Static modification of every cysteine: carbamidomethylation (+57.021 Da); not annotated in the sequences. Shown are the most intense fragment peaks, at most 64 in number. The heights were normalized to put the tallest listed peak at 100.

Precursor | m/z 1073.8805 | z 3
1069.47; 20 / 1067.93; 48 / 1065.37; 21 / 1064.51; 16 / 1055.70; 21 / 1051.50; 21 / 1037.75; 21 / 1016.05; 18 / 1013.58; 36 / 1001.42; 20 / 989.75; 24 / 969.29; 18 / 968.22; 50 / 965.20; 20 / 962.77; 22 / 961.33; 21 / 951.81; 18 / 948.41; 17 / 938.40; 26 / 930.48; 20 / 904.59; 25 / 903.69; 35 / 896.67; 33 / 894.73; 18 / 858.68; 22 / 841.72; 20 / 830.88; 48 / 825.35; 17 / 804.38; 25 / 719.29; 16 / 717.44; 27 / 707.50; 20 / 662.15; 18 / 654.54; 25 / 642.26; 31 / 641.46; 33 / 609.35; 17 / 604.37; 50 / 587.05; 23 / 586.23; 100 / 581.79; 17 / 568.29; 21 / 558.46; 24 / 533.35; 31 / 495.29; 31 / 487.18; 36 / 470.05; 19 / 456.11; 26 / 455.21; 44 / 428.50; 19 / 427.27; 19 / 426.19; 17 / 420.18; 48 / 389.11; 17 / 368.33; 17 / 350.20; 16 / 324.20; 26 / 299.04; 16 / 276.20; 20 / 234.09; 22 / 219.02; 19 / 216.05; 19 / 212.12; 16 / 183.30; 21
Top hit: KSEAAVPPWVESHDEETIQQQILALSADK
Estimated confidence: 0.90
PTMs: none; Calculated monoisotopic mass: 3218.6095 Da; Error: +3.1 ppm; Explained intensity: 28%; Cleavages seen: 10 of 28; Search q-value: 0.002; Source protein: Synapse-associated protein 1 (Syap1, Q9D5V6); Residues: 133-161; Order not shown by the fragments: K1-S2, E3-A5, P7-E11, H13-E16, T17-I22, S26-K29
Annotated peaks:
1069.47; 20 [?] / 1067.93; 48 [?] / 1065.37; 21 [?] / 1064.51; 16 [?] / 1055.70; 21 [?] / 1051.50; 21 [?] / 1037.75; 21 [?] / 1016.05; 18 [?] / 1013.58; 36 [y18++] / 1001.42; 20 [?] / 989.75; 24 [?] / 969.29; 18 [?] / 968.22; 50 [?] / 965.20; 20 [?] / 962.77; 22 [?] / 961.33; 21 [?] / 951.81; 18 [?] / 948.41; 17 [?] / 938.40; 26 [?] / 930.48; 20 [?] / 904.59; 25 [?] / 903.69; 35 [?] / 896.67; 33 [b16++] / 894.73; 18 [?] / 858.68; 22 [?] / 841.72; 20 [?] / 830.88; 48 [?] / 825.35; 17 [?] / 804.38; 25 [?] / 719.29; 16 [?] / 717.44; 27 [y7+] / 707.50; 20 [?] / 662.15; 18 [?] / 654.54; 25 [?] / 642.26; 31 [?] / 641.46; 33 [b12++] / 609.35; 17 [?] / 604.37; 50 [y6+] / 587.05; 23 [b6+ M+1] / 586.23; 100 [b6+] / 581.79; 17 [?] / 568.29; 21 [b6-H2O+] / 558.46; 24 [?] / 533.35; 31 [y5+] / 495.29; 31 [?] / 487.18; 36 [b5+] / 470.05; 19 [?] / 456.11; 26 [?] / 455.21; 44 [?] / 428.50; 19 [?] / 427.27; 19 [?] / 426.19; 17 [?] / 420.18; 48 [y4+] / 389.11; 17 [?] / 368.33; 17 [?] / 350.20; 16 [?] / 324.20; 26 [?] / 299.04; 16 [?] / 276.20; 20 [?] / 234.09; 22 [?] / 219.02; 19 [?] / 216.05; 19 [b2+] / 212.12; 16 [?] / 183.30; 21 [?]

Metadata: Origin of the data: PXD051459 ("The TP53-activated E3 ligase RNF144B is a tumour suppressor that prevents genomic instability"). The analysed material came from Mus musculus. Experimental condition: material: oncogene-expressing (E1A, HRas G12V) mouse embryonic fibroblasts; genotype: control shRNA (Renilla); medium: DMEM with 10% FBS. Protein cleavage by trypsin. MS instrument: Orbitrap Eclipse | fragmentation: HCD. Fragment tolerance: 0.5 m/z.